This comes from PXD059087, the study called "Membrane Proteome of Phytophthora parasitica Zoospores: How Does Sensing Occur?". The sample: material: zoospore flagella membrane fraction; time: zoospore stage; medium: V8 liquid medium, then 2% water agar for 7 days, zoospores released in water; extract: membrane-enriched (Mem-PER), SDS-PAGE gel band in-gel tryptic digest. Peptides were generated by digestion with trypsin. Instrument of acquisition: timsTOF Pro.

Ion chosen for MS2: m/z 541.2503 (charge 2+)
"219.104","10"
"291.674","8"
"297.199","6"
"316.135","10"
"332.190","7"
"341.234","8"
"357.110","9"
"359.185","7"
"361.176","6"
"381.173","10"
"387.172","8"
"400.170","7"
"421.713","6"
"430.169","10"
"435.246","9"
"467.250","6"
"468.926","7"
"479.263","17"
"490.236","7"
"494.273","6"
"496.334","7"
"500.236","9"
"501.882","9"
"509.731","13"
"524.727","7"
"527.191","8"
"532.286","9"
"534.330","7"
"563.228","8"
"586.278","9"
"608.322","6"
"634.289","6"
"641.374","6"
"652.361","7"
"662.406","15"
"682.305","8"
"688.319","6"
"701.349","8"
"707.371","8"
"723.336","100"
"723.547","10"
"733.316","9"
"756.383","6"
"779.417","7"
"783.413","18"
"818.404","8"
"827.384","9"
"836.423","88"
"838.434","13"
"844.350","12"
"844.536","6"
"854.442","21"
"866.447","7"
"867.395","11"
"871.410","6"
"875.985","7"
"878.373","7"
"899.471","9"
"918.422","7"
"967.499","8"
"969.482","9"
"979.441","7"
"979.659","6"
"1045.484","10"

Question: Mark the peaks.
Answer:
332.190: y3
479.263: y4
723.336: y6
836.423: y7
878.373: b7
818.404: y7-H2O

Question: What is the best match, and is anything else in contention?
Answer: NMIDEFQGK, 0.95

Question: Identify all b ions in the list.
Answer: b7.

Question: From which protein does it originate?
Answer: Myosin protein (AM587_10005487, W2JS35), residues 57 to 65.

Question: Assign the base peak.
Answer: m/z 723.336 is labelled y6, which refers to the last 6 residues (DEFQGK), charge 1+.

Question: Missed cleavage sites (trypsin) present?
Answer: No.